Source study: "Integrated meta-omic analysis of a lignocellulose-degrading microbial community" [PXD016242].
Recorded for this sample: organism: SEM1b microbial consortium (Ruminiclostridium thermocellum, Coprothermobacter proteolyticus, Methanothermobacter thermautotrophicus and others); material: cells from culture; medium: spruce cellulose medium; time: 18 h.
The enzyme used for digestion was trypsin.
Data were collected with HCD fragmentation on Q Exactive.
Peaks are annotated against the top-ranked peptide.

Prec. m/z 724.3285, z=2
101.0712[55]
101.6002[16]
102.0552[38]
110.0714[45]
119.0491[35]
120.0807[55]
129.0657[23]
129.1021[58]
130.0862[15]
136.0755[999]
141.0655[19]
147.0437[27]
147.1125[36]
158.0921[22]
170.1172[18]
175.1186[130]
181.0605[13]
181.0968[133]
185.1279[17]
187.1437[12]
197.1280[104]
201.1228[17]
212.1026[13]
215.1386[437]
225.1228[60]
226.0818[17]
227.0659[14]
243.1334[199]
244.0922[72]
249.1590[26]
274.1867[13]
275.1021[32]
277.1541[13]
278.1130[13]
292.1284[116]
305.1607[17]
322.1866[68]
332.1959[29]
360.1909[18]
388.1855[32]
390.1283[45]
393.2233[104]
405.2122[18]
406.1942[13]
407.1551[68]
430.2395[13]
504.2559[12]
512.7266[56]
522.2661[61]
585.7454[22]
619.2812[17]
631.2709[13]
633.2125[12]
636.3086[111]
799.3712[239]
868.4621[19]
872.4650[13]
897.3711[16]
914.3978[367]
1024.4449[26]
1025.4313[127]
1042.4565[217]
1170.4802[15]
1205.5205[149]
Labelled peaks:
mz,ion
136.0755,Imm-Y
215.1386,a2
914.3978,y7
799.3712,y6
1042.4565,y8
243.1334,b2
1205.5205,y9
175.1186,y1
1025.4313,y8-NH3
292.1284,int(YQ)
636.3086,y5
393.2233,y3
244.0922,int(QD)
322.1866,y2
407.1551,int(YQD)
522.2661,y4
225.1228,b2-H2O
512.7266,y8-H2O²⁺
101.0712,Imm-Q
120.0807,Imm-F
102.0552,a1
388.1855,b3-H2O
249.1590,int(LY-CO)
1024.4449,y8-H2O
158.0921,y1-NH3
405.2122,int(LYQ)
305.1607,y2-NH3
619.2812,y5-NH3
897.3711,y7-NH3
631.2709,b5-H2O
406.1942,b3
278.1130,int(YN)
277.1541,int(LY)
504.2559,y4-H2O
Peptide: ELYQDYNEAFR [confident]
Modifications: none
Chemical formula: C65H90N16O22
Calculated monoisotopic mass: 1446.6416 Da
Protein: Sulfate ABC transporter, periplasmic sulfate-binding protein (Cthe_2531, A3DIF4)
Species: Acetivibrio thermocellus
Residues the ladder does not order: E1-L2